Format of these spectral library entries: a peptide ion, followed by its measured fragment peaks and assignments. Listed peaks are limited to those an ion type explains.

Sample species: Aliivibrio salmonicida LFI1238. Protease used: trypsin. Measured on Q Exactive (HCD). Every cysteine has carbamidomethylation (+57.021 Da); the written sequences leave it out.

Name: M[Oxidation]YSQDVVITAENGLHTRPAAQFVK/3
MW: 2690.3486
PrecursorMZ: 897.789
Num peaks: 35
215.103 8 int. DV
216.098 9 int. SQ
244.093 7 int. QD
247.108 26 b2-64
283.111 100 a2
311.106 72 b2
314.171 8 int. DVV
331.125 20 int. SQD
334.139 10 b3-64
343.161 7 int. QDV
380.127 10 b3-18
393.249 11 y3
398.138 21 b3
430.193 10 int. SQDV
641.222 13 b5
719.898 9 y13^2+
760.435 12 y7
819.939 13 y15^2+
870.462 36 y16^2+
927.005 44 y17^2+
968.031 10 y18-17^2+
976.539 44 y18^2+
1017.582 14 y9
1026.073 17 y19^2+
1083.586 19 y20^2+
1139.106 9 y21-17^2+
1147.616 12 y21^2+
1154.643 16 y10
1182.624 10 y22-17^2+
1191.132 24 y22^2+
1324.749 10 y12
1438.790 10 y13
1567.834 7 y14
1638.873 8 y15
1739.919 13 y16
P(correct): 0.99

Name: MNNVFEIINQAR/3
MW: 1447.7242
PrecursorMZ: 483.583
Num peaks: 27
102.055 17 imm. E
104.053 12 imm. M
120.081 56 imm. F
158.092 8 y1-17
175.119 30 y1
186.124 9 int. NV-28
214.119 5 int. NV
228.135 5 int. IN
229.093 9 int. NN
243.109 11 int. NQ
246.091 20 b2
246.156 12 y2
277.118 9 int. FE
328.161 12 int. NNV
357.188 5 y3-17
360.133 25 b3
374.214 14 y3
431.207 11 a4
459.202 17 b4
471.231 14 y4-17
488.258 100 y4
584.315 5 y5-17
601.342 60 y5
714.425 15 y6
718.286 5 b6-17
735.312 7 b6
843.466 5 y7
P(correct): 0.99

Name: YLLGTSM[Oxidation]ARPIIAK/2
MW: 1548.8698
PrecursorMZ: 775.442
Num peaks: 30
129.102 19 y1-18
130.086 11 y1-17
136.076 62 imm. Y
147.113 19 y1
199.180 4 int. LL-28
200.139 6 y2-18
211.144 3 int. PI
218.150 28 y2
227.175 3 int. LL
249.159 100 a2
277.154 72 b2
331.234 8 y3
541.370 8 y5
548.827 4 y11-64^2+
580.826 6 y11^2+
581.327 6 y11^2+ isotope
605.369 16 y12-64^2+
637.368 16 y12^2+
693.908 4 y13^2+
743.442 15 prec-64^2+
768.508 6 y7
851.548 3 y8-64
938.577 10 y9-64
1002.575 8 y9
1039.626 5 y10-64
1096.647 21 y11-64
1103.624 5 y10
1160.645 16 y11
1209.730 14 y12-64
1273.730 10 y12
P(correct): 0.99